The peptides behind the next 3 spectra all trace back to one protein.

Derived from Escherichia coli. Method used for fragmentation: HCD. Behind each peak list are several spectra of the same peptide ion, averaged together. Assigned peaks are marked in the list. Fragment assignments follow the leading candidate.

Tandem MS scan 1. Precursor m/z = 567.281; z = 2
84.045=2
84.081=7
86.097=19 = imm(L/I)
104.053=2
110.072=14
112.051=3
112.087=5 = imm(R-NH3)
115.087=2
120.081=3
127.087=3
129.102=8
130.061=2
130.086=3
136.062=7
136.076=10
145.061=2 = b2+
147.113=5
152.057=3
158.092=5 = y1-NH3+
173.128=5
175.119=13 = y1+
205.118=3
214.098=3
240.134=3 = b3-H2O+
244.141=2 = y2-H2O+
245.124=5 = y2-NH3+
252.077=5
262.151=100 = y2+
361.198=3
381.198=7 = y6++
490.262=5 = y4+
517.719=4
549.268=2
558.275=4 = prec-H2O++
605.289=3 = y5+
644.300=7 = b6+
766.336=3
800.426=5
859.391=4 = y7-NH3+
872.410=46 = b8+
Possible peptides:
1. GSLDRDLDSR (confident, 99%)

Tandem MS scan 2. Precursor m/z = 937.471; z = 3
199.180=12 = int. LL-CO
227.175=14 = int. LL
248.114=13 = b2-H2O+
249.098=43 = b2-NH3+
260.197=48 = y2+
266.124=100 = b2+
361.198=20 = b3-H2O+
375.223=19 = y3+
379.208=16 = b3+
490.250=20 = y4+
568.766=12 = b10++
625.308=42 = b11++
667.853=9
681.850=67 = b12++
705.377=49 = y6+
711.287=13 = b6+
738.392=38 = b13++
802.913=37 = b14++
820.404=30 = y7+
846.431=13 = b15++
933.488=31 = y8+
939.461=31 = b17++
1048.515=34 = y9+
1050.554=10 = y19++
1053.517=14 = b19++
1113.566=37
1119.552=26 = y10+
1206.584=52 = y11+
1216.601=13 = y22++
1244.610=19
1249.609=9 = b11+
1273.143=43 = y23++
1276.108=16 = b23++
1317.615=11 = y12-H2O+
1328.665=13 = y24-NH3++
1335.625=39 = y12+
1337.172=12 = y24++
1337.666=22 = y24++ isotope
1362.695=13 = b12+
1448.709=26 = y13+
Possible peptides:
1. HQLC(+57.02)GDRPATLLLESADIDSKDDLK (confident, 99%)

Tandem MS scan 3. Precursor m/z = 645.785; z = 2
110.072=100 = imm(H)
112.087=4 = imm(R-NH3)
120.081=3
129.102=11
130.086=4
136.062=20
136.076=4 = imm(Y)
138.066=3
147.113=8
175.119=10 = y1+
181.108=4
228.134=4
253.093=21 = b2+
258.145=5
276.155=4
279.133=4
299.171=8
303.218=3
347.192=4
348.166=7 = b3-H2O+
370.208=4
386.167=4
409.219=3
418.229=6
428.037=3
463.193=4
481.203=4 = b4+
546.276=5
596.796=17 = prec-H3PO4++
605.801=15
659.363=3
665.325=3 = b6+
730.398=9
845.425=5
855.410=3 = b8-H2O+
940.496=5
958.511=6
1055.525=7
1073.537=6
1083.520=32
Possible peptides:
1. HDLDALHAY(+79.97)R (confident, 99%)

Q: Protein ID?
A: Anthranilate synthase component 1 (trpE, P00895).

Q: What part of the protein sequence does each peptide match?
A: HQLCGDRPATLLLESADIDSKDDLK (26-50), GSLDRDLDSR (338-347), HDLDALHAYR (409-418).

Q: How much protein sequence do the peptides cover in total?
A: 9% of the sequence (45 out of 520 residues).